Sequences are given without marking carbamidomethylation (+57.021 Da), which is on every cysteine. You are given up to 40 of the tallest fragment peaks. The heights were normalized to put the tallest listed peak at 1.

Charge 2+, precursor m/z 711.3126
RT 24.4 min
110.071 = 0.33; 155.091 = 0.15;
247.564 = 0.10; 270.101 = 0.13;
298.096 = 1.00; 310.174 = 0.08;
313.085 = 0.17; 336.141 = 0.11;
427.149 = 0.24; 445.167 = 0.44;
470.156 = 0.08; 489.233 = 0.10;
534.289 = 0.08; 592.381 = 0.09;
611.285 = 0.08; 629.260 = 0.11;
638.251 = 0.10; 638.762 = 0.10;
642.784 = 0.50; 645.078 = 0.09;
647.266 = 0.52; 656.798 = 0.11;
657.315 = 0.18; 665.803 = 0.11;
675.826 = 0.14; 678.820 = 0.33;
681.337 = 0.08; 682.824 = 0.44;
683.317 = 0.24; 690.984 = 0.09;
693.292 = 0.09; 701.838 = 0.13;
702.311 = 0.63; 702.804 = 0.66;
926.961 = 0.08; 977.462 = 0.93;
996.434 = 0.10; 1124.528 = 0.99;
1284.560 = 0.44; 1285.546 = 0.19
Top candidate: HCFPWCRGSSK, probability 0.99
Modified residues: only the fixed ones | Formula: C61H88N20O16S2 | Calculated mass: 1420.6129 Da | Mass error: -1.6 ppm | Explained intensity: 62% | Measured neutral mass: 1420.611 Da | Order not shown by the fragments: P4-S10
Peaks accounted for: 977.46 -> y8; 489.23 -> y8²⁺; 1124.53 -> y9; 1284.56 -> y10; 642.78 -> y10²⁺; 298.10 -> b2; 445.17 -> b3; 638.25 -> b10²⁺; 427.15 -> b3-H2O; 629.26 -> b10-H2O²⁺; 270.10 -> a2; 702.31 -> p-H2O²⁺; 702.80 -> p-NH3²⁺; 110.07 -> immonium H

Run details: Recorded for this sample: run type: standard. Which fragmentation method? HCD. Origin: chemical peptide synthesis.